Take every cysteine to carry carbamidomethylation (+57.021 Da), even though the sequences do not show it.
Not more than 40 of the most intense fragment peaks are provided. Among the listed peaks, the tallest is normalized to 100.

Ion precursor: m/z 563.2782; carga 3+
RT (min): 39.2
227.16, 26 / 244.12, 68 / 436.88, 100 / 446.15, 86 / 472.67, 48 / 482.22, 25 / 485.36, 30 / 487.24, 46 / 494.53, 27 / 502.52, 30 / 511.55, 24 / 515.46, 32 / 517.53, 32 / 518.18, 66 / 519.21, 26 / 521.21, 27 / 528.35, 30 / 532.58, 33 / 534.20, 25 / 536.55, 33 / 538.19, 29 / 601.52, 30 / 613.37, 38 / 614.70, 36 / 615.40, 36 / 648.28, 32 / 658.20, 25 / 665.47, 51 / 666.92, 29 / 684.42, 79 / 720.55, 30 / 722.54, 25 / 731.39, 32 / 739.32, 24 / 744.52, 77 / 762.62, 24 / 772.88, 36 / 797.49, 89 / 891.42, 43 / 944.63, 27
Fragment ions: y2 244.12, y4 487.24, y5 615.40, y6 744.52, y7 891.42, y7++ 446.15, y9++ 538.19, y11++ 666.92, y12++ 731.39, b5 613.37, b6 684.42, b7 797.49, b8 944.63, b8++ 472.67, b10++ 601.52, b11++ 665.47, b9-H2O++ 528.35, b13-H2O++ 762.62, b2 or y2-NH3 227.16
Peptide call: LLEQEALM(ox)EQQDPK
Certainty: high, 99%
Calculated monoisotopic mass: 1686.8135 Da
Backbone bonds with an ion: 10 of 13
Precursor neutral mass: 1686.813 Da
Stretches of unproven order: Q4-E5, P13-K14

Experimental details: The protease used was trypsin. Which instrument? LTQ Orbitrap Elite. Low-resolution MS/MS; allow 0.5 m/z on fragment masses.